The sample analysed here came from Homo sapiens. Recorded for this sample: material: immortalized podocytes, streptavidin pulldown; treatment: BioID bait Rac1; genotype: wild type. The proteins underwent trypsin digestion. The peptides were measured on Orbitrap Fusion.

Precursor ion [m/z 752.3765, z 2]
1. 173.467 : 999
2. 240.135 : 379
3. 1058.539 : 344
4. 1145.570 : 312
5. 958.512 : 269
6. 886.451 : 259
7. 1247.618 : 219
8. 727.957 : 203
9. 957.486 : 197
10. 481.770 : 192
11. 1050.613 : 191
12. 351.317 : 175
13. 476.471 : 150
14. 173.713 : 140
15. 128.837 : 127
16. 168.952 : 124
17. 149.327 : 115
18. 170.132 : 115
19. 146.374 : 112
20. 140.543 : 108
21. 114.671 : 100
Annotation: 886.451 is y7; 957.486 is y8 +A; 1058.539 is y9 +T; 1145.570 is y10 +S; 240.135 is b3-18
Putative IDs: {"GTVTSTATC[Carboxymethyl]VQLHK": "highly likely, 90%"}
Formula: C62H106N18O23S; Theoretical neutral mass: 1502.7399 Da; Mass error: -1.0 ppm; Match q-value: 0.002; Source protein: Disco-interacting protein 2 homolog A (DIP2A, Q14689); Precursor neutral mass: 1502.738 Da